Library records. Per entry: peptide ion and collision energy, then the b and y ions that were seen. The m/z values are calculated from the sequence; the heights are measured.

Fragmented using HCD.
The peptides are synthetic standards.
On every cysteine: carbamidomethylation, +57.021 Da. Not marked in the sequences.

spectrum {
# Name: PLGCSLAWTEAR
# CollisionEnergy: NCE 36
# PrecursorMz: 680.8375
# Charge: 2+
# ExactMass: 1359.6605
Product m/z,Relative,annotation
175.119,19,y1
211.144,25,b2
246.156,27,y2
268.166,18,b3
375.199,4,y3
428.196,5,b4
476.246,14,y4
515.228,3,b5
628.312,2,b6
662.326,26,y5
699.349,2,b7
733.363,39,y6
846.447,18,y7
933.479,32,y8
1093.510,15,y9
1150.531,100,y10
1186.556,2,b11
1263.615,27,y11
}

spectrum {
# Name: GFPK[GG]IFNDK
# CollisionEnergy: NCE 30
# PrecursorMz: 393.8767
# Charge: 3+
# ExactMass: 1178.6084
Product m/z,Relative,annotation
147.113,35,y1
205.097,24,b2
262.140,29,y2
376.183,23,y3
439.740,2,y6 2+
488.267,100,y7 2+
523.251,43,y4
544.288,2,b4
636.335,37,y5
657.372,2,b5
878.473,17,y6
}

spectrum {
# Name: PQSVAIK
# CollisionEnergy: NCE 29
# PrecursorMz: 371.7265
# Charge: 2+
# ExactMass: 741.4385
Product m/z,Relative,annotation
147.113,100,y1
226.119,67,b2
260.197,41,y2
313.151,29,b3
331.234,31,y3
412.219,23,b4
430.302,12,y4
483.256,47,b5
517.334,75,y5
596.340,4,b6
645.393,70,y6
}

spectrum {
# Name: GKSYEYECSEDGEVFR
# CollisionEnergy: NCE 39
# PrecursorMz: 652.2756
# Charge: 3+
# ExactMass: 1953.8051
Product m/z,Relative,annotation
137.081,5,b3 2+
175.119,47,y1
186.124,25,b2
273.156,7,b3
304.164,2,y5 2+
322.187,28,y2
421.256,46,y3
436.219,5,b4
550.298,12,y4
565.262,16,b5
607.320,100,y5
722.347,72,y6
728.325,11,b6
851.389,25,y7
857.368,5,b7
938.421,29,y8
1017.398,1,b8
1098.452,10,y9
1227.495,1,y10
}

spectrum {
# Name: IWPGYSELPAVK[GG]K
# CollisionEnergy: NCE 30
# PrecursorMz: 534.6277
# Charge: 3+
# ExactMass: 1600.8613
Product m/z,Relative,annotation
147.113,6,y1
300.171,21,b2
328.708,57,y5 2+
385.250,2,y6 2+
389.251,17,y2
488.319,12,y3
559.356,14,y4
574.819,1,y9 2+
603.330,2,y10 2+
617.308,4,b5
651.856,51,y11 2+
656.409,100,y5
704.340,2,b6
744.896,3,y12 2+
769.493,8,y6
833.383,16,b7
898.536,4,y7
946.467,3,b8
985.568,7,y8
1148.631,2,y9
1205.652,4,y10
}

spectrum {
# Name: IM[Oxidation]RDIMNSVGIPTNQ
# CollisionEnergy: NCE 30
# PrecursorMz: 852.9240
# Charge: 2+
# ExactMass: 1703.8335
Product m/z,Relative,annotation
147.076,6,y1
261.119,22,y2
362.167,5,y3
459.220,100,y4
489.231,1,b8 2+
532.255,1,b4
567.276,2,b10 2+
572.304,2,y5
645.339,1,b5
776.379,2,b6
890.422,2,b7
977.454,3,b8
1076.523,6,b9
1133.544,8,b10
1246.628,52,b11
1444.729,1,b13
}

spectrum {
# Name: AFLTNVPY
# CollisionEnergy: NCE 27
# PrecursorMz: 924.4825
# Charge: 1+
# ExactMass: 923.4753
Product m/z,Relative,annotation
219.113,6,b2
279.134,29,y2
332.197,11,b3
378.202,6,y3
433.245,6,b4
547.287,18,b5
646.356,100,b6
743.409,3,b7
}

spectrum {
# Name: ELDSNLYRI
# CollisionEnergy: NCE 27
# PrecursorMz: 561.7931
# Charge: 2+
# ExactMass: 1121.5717
Product m/z,Relative,annotation
132.102,7,y1
243.134,14,b2
288.203,35,y2
339.700,2,y5 2+
358.161,4,b3
383.216,3,y6 2+
451.266,63,y3
564.350,45,y4
678.393,34,y5
765.425,40,y6
880.452,100,y7
993.536,4,y8
}

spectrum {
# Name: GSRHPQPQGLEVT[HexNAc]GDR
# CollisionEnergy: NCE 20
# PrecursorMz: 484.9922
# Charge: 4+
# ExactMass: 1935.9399
Product m/z,Relative,annotation
175.119,4,y1
301.162,3,b3
332.170,78,b6 2+
347.167,18,y3
396.535,8,b11 3+
429.558,3,b12 3+
438.221,40,b4
444.725,24,b8 2+
473.236,25,b9 2+
529.778,33,b10 2+
594.299,81,b11 2+
643.834,18,b12 2+
663.332,100,b6
}

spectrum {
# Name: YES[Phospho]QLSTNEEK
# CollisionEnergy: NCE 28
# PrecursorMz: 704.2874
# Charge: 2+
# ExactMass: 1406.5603
Product m/z,Relative,annotation
147.113,10,y1
276.155,12,y2
293.113,35,b2
405.198,4,y3
460.112,7,b3
519.241,15,y4
620.289,20,y5
701.254,4,b5
707.321,100,y6
820.405,43,y7
948.463,13,y8
1115.462,26,y9
}

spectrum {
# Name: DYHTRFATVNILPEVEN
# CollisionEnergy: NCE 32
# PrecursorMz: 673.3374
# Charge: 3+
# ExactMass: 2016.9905
Product m/z,Relative,annotation
133.061,18,y1
262.103,5,y2
361.172,1,y3
416.156,2,b3
446.209,1,b7 2+
496.733,6,b8 2+
546.267,9,b9 2+
587.267,4,y5
603.289,100,b10 2+
659.831,51,b11 2+
716.373,14,b12 2+
829.420,3,b14 2+
891.411,2,b7
1091.527,4,b9
1205.570,8,b10
1318.654,3,b11
1431.738,4,b12
}

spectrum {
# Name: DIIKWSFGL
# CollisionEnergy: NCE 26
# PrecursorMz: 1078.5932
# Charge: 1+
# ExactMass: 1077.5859
Product m/z,Relative,annotation
229.118,36,b2
336.192,10,y3
342.202,47,b3
470.297,39,b4
609.303,25,y5
656.377,100,b5
737.398,73,y6
743.409,70,b6
850.482,29,y7
890.477,55,b7
947.499,24,b8
}

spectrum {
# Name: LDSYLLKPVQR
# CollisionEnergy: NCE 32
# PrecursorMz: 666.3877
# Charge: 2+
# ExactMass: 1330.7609
Product m/z,Relative,annotation
175.119,13,y1
229.118,20,b2
303.178,3,y2
314.200,3,y5 2+
316.150,24,b3
370.742,2,y6 2+
402.246,2,y3
427.285,9,y7 2+
479.214,23,b4
499.299,100,y4
508.816,11,y8 2+
552.332,40,y9 2+
592.298,14,b5
609.846,18,y10 2+
627.394,69,y5
705.382,3,b6
740.478,76,y6
853.562,38,y7
1016.625,7,y8
1103.657,10,y9
1218.684,3,y10
}